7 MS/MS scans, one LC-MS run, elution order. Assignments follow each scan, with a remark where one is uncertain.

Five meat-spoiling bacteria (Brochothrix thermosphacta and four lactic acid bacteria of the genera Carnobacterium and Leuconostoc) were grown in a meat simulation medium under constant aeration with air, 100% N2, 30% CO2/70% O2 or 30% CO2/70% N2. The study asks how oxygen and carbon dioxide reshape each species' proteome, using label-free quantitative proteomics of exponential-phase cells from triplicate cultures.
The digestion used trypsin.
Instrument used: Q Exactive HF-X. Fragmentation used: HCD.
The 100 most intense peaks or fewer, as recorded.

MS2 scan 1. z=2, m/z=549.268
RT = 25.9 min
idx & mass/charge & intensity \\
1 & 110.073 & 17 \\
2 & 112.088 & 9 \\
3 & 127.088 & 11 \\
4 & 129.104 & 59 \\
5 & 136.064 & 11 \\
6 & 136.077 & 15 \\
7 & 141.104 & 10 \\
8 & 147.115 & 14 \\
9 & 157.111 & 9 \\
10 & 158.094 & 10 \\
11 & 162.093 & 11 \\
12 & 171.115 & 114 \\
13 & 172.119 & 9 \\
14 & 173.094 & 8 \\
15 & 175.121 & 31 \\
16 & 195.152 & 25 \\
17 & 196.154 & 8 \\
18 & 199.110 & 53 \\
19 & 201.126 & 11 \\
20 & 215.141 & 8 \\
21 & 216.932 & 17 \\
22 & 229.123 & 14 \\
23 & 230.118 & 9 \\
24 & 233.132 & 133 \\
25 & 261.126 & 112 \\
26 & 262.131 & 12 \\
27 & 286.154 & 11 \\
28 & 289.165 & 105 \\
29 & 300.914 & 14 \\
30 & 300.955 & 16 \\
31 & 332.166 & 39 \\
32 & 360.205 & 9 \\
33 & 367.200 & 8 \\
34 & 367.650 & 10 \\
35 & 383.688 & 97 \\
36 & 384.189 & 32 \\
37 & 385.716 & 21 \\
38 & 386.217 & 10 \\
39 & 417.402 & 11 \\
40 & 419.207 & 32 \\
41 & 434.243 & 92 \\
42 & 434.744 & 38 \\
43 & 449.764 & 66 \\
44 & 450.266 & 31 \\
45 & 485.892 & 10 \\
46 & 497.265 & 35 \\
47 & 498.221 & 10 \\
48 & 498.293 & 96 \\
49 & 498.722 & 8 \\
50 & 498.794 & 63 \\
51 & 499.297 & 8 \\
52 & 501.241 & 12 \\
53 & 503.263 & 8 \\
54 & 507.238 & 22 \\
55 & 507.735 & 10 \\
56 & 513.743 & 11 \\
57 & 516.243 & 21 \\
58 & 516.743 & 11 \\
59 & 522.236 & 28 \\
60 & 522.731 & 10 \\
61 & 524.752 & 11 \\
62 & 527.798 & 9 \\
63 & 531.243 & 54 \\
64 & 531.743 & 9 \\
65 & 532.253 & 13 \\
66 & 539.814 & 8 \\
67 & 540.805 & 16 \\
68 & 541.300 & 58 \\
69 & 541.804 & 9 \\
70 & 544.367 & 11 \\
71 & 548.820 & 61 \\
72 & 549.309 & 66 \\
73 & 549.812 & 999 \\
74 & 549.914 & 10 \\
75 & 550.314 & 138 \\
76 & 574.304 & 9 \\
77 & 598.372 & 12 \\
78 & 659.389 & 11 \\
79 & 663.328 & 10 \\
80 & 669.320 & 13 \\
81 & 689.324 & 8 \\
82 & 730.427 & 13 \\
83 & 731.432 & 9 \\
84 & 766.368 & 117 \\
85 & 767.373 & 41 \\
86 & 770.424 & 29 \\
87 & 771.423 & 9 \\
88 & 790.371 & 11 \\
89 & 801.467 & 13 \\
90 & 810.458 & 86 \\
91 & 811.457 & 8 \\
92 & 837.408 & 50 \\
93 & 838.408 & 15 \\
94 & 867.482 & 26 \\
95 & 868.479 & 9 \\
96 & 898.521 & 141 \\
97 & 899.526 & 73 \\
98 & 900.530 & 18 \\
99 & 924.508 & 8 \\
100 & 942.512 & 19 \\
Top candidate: none found

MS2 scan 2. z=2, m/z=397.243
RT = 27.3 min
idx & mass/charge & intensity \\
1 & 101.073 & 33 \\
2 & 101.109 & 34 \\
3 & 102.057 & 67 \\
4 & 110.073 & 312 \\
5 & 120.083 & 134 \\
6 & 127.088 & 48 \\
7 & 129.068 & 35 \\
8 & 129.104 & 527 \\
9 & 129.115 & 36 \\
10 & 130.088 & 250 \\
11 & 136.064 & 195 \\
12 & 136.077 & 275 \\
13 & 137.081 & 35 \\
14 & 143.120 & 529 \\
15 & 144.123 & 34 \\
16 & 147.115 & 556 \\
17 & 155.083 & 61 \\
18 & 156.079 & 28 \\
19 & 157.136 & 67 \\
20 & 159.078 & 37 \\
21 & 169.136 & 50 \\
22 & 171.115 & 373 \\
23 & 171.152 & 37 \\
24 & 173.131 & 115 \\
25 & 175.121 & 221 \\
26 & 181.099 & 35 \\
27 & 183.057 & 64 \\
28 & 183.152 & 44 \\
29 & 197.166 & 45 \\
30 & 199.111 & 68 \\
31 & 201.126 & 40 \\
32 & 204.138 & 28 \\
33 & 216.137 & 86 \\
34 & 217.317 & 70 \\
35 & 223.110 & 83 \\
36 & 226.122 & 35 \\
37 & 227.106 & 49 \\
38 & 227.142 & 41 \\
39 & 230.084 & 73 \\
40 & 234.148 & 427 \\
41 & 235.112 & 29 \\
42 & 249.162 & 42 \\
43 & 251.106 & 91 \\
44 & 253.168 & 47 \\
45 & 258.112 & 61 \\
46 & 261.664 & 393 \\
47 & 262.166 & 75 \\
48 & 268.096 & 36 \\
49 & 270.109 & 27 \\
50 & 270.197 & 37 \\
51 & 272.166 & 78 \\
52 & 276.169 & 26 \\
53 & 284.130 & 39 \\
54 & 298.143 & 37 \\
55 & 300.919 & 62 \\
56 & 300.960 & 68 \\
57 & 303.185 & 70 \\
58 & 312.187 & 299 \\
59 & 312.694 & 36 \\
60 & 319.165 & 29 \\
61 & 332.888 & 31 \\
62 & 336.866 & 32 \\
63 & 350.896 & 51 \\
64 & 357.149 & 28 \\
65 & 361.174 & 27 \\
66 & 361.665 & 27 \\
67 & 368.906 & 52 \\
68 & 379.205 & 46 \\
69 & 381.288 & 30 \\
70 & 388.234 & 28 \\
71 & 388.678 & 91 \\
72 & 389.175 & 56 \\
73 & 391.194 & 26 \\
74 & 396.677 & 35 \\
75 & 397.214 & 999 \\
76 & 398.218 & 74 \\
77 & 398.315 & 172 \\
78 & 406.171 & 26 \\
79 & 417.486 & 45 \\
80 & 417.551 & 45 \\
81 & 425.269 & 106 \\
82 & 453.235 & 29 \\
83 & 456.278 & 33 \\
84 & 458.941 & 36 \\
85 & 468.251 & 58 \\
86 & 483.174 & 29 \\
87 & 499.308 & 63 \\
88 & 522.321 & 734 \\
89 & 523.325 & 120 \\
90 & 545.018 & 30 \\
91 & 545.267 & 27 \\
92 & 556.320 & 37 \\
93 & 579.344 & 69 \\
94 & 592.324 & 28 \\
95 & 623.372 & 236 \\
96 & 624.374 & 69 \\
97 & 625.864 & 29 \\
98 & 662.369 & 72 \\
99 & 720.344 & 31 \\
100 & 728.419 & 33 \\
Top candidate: unknown

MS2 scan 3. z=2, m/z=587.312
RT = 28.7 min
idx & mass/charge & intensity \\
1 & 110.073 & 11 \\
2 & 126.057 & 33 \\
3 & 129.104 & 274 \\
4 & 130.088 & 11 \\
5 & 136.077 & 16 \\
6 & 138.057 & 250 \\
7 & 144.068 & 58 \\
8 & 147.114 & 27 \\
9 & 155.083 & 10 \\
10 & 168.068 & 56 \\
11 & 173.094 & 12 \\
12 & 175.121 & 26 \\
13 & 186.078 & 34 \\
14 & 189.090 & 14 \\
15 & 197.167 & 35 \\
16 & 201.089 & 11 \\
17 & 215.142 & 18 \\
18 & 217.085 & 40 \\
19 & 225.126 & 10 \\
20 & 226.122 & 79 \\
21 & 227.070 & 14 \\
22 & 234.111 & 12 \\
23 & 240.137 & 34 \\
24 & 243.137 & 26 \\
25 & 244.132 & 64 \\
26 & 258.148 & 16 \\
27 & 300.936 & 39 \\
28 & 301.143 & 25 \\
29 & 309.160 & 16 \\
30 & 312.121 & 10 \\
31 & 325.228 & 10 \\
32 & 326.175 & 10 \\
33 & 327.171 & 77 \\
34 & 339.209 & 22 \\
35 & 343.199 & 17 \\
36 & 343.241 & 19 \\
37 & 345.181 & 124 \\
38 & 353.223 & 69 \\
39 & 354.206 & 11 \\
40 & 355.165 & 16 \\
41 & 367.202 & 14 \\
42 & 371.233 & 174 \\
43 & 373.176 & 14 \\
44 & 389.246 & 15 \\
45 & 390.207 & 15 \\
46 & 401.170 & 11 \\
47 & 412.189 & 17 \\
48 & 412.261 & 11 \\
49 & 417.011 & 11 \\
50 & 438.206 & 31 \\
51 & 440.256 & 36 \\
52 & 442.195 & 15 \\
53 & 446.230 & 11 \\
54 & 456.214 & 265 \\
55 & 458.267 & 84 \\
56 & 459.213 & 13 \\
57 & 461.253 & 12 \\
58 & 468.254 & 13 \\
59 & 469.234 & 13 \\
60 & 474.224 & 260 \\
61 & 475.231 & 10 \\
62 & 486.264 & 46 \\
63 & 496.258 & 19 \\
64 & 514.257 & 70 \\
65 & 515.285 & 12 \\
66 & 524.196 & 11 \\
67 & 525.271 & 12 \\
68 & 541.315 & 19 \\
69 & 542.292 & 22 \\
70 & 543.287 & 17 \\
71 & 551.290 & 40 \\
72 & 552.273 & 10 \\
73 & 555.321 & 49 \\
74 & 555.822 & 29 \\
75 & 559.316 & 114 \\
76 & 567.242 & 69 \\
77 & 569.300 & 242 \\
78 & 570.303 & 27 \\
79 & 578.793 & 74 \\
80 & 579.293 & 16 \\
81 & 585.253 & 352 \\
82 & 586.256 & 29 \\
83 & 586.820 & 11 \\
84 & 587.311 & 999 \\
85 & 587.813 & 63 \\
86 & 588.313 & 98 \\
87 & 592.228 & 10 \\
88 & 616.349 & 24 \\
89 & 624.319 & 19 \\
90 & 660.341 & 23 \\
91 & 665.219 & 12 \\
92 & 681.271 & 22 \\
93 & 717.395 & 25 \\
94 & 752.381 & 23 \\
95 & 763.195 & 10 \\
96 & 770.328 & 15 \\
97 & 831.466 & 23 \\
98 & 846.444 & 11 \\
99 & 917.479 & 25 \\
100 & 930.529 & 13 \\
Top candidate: not identified

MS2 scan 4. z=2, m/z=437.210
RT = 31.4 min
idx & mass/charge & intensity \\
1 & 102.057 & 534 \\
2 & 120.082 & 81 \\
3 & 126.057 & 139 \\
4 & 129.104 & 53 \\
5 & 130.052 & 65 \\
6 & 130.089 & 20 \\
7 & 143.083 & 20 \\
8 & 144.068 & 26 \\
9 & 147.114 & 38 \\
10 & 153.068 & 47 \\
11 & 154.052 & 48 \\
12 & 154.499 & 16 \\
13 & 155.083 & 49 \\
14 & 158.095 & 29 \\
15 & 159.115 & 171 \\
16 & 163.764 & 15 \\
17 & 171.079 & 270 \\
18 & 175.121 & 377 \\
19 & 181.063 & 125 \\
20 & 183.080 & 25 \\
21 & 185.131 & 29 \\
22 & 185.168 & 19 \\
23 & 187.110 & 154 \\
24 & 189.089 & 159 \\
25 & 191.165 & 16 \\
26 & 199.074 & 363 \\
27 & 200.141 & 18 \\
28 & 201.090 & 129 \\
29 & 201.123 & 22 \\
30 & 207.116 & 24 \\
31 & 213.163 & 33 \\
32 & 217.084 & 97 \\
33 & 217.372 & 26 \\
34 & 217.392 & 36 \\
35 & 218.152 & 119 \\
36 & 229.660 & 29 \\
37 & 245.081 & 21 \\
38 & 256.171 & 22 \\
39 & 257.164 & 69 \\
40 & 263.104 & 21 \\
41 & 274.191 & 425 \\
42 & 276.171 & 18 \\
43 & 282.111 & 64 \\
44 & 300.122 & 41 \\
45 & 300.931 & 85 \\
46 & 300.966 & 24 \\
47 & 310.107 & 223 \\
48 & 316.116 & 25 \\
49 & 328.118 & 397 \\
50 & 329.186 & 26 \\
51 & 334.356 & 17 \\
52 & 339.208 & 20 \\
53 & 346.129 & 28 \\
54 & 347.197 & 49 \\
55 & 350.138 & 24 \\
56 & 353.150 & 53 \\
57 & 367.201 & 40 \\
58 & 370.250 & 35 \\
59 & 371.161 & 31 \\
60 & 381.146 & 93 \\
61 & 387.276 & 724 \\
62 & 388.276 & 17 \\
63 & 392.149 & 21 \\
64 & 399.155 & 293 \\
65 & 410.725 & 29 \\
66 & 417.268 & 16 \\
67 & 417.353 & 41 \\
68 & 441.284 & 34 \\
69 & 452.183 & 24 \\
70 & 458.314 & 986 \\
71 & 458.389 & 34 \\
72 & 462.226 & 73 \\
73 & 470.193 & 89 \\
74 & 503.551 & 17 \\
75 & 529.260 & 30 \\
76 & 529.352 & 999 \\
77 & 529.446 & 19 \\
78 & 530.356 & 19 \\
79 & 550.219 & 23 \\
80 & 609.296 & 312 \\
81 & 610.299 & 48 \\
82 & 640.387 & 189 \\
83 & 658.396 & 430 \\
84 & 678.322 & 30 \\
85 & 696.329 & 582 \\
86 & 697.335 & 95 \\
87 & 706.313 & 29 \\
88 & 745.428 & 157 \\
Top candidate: not identified

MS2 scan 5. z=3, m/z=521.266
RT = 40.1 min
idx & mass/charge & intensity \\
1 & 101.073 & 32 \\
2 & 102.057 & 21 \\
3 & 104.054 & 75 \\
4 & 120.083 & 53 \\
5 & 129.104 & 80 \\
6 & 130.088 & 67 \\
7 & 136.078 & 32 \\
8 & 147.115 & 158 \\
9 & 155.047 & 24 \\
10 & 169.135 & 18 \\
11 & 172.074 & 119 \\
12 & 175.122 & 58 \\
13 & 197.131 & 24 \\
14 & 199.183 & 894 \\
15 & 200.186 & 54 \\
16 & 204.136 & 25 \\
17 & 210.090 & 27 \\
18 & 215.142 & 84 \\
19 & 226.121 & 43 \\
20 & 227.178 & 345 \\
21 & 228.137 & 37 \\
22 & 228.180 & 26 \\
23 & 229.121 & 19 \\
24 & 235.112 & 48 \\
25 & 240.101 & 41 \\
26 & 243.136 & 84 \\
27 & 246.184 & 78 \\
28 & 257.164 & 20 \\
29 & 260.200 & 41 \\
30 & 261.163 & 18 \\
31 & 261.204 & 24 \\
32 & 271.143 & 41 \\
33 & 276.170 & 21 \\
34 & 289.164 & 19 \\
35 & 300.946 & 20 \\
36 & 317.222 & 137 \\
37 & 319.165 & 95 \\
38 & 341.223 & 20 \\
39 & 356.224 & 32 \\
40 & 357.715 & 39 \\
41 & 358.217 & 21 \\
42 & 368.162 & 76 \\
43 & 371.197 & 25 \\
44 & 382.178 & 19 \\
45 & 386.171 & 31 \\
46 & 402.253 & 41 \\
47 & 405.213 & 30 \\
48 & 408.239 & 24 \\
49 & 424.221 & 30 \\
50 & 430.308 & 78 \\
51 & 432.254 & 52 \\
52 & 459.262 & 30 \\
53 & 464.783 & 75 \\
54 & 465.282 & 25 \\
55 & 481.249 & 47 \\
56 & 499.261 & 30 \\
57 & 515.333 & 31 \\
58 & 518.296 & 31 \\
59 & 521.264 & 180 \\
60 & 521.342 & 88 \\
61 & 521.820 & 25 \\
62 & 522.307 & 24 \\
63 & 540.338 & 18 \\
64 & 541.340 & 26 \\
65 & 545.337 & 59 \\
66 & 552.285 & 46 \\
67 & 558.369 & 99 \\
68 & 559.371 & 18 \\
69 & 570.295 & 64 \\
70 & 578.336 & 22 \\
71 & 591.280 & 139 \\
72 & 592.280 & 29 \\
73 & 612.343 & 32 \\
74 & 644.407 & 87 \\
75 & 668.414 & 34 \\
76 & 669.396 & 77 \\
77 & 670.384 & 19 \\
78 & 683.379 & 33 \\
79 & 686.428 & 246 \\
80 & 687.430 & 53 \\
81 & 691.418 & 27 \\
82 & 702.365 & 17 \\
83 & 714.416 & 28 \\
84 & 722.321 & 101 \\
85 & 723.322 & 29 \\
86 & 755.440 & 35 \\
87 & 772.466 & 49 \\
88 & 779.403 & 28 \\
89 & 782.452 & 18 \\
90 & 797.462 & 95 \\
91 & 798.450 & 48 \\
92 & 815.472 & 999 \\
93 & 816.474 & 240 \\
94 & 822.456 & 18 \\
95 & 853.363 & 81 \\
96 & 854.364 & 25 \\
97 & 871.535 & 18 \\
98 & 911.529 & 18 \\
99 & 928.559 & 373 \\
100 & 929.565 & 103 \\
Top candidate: ELKQPLMMGETER
Estimated confidence: 0.80
Runners-up: other (0.20)
Peaks accounted for:
175.122 → y1
405.213 → y3
591.280 → y5
722.321 → y6
853.363 → y7
243.136 → b2
578.336 → b5-H2O
691.418 → b6-H2O
822.456 → b7-H2O
570.295 → b10-H2O²⁺
102.057 → a1
215.142 → a2
521.264 → precursor³⁺
101.073 → imm(Q)
104.054 → imm(M)
592.280 → y5 iso1
723.322 → y6 iso1
854.364 → y7 iso1
Probable co-eluting peptide: ILEQQLAVK, 2+, precursor 521.33. Ions: y1 147.115, b2 227.178, y2 246.184, y3 317.222, b3 356.224, y4 430.308, y5 558.369, b5 612.343, y6 686.428, y7 815.472, y8 928.559

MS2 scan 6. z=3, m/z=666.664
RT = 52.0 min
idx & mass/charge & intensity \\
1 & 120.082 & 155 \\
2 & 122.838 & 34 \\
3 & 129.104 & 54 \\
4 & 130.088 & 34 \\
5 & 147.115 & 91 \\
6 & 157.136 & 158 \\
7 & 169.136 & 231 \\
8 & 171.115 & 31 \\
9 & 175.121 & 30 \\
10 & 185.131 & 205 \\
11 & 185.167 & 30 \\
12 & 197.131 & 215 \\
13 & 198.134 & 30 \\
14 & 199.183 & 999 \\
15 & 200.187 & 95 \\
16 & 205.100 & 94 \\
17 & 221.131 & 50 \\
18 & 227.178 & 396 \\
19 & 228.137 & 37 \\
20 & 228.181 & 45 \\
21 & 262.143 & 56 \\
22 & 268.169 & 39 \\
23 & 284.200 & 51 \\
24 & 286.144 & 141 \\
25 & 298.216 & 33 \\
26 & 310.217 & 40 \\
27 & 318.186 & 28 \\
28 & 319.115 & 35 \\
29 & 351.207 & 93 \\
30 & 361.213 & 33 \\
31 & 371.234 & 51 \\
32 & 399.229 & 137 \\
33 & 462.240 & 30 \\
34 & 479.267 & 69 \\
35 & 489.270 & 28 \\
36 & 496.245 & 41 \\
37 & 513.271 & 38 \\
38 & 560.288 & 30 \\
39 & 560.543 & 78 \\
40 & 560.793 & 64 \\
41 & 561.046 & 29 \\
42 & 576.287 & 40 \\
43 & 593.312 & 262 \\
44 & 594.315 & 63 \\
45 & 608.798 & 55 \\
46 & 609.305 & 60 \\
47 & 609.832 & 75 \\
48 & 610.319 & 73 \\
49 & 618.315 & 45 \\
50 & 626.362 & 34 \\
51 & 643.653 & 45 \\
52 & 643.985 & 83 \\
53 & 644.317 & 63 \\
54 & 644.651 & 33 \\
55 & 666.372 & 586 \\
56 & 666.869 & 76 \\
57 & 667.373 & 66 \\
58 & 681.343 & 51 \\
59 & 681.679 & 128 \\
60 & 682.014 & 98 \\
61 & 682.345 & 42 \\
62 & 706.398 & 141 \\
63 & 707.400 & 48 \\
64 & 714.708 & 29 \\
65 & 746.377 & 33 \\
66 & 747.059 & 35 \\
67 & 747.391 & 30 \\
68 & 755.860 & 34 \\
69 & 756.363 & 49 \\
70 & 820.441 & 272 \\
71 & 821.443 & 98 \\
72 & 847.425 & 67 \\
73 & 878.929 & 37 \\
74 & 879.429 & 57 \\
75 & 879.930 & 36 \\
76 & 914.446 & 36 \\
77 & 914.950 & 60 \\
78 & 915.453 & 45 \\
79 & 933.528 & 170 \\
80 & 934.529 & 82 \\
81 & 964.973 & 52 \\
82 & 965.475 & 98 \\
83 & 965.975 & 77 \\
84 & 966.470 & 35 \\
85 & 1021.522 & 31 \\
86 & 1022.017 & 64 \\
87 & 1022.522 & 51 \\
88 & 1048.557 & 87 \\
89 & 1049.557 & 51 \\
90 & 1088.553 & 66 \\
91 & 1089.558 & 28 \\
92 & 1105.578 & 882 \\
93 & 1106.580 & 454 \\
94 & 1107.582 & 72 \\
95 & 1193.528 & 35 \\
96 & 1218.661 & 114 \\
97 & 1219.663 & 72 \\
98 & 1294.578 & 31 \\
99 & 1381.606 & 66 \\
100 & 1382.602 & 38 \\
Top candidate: unknown

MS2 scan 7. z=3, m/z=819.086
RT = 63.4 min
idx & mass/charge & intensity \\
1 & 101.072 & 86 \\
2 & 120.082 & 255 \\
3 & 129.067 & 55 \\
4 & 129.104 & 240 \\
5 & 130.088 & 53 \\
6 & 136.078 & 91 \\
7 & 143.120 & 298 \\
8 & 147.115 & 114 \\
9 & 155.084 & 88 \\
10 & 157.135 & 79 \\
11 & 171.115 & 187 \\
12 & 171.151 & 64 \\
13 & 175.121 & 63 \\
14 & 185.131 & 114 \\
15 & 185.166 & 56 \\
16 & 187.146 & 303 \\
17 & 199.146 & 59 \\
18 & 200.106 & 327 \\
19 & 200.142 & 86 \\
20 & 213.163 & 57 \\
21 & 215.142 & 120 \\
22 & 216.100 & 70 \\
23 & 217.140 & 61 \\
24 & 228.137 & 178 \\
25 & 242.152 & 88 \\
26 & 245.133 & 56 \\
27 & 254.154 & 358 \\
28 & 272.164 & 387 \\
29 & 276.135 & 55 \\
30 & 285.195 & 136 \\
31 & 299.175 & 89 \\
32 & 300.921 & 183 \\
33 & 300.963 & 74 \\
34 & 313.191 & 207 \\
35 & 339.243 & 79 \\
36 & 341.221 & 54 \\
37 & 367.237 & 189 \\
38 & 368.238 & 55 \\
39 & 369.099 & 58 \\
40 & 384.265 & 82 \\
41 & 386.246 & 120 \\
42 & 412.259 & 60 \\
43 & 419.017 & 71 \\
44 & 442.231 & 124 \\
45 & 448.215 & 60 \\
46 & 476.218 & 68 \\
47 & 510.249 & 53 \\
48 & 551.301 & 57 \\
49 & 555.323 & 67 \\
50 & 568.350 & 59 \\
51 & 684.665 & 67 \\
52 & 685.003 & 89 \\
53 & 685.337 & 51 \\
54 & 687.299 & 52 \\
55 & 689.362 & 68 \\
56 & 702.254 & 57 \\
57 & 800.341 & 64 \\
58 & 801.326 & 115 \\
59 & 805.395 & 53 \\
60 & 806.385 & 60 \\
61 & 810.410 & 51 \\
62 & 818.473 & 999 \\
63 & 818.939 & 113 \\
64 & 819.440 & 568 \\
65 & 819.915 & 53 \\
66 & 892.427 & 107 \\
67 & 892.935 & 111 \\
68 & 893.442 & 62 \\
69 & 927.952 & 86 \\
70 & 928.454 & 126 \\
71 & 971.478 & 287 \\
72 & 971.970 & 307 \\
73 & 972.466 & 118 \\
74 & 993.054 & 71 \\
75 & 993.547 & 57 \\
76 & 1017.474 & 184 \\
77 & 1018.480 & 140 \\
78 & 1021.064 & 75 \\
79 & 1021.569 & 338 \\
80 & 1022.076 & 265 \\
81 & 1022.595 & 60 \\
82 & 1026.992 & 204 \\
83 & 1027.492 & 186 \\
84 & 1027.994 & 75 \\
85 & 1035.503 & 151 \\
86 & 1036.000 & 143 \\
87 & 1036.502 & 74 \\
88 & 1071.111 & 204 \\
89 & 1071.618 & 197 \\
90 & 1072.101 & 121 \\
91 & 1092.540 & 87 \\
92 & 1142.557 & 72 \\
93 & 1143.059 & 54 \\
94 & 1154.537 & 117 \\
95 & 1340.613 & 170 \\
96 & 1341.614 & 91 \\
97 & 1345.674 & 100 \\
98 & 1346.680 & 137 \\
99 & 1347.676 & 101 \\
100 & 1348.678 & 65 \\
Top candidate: unknown